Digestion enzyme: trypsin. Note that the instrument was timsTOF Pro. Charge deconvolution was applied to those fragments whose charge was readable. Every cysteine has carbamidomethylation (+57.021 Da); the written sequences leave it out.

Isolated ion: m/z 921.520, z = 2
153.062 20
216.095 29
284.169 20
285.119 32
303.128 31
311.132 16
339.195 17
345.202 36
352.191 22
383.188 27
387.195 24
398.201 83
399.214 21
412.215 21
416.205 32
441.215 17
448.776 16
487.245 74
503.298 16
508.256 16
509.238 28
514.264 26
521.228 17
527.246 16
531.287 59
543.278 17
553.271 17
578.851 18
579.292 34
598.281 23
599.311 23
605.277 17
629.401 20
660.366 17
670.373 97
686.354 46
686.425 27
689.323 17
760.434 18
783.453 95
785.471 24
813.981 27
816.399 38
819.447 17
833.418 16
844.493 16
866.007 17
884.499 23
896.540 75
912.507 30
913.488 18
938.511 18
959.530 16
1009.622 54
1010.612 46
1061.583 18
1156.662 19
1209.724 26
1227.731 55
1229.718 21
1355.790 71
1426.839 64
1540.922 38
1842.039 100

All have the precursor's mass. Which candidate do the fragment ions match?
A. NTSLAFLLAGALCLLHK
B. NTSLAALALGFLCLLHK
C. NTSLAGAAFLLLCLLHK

Candidate C.

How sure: very strong, 99%
Interpreted peaks: 216.095 -> b2; 284.169 -> y2; 285.119 -> b3-18; 303.128 -> b3; 398.201 -> b4-18; 487.245 -> b5; 527.246 -> b6-17; 578.851 -> y9^2+; 598.281 -> b7-17; 670.373 -> y5; 686.354 -> b8; 783.453 -> y6; 813.981 -> y15^2+; 816.399 -> b9-17; 833.418 -> b9; 896.540 -> y7; 912.507 -> precursor-18^2+; 1009.622 -> y8; 1227.731 -> y10; 1355.790 -> y12; 1426.839 -> y13; 1842.039 -> precursor